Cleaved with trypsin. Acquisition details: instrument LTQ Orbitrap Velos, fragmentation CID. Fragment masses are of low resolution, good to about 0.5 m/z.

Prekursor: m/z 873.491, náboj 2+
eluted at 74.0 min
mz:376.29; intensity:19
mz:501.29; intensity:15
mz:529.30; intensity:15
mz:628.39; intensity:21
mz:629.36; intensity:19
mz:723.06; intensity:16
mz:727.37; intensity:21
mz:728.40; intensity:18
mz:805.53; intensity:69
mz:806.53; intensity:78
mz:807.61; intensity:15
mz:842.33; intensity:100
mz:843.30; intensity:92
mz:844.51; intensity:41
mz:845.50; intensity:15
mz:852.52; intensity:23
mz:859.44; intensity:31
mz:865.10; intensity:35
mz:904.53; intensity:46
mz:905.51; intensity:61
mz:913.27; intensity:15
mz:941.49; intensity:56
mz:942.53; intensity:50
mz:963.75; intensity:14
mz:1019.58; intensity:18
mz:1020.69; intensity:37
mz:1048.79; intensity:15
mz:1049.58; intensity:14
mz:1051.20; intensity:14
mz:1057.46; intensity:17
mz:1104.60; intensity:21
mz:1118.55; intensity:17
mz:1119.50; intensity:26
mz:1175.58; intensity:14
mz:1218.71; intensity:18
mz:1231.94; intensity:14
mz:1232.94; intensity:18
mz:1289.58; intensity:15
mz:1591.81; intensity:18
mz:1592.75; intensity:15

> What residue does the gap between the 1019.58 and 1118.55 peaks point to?
The match is valine (V): gap 98.97, residue mass 99.07.

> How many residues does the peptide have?
Residues: 12.

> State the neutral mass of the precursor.
1744.967 Da. Working: subtract the proton mass 1.00728 from the m/z, then multiply by 2.

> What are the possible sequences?
(tmt)-C(nem)AVVDVPFGGAK(tmt)
P(correct): 99%

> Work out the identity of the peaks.
842.33 b5; 805.53 y6; 941.49 b6; 904.53 y7; 628.39 b3; 727.37 b4; 376.29 y1; 1019.58 y8; 1118.55 y9; 501.29 a2; 529.30 b2

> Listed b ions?
b2, b3, b4, b5 and b6.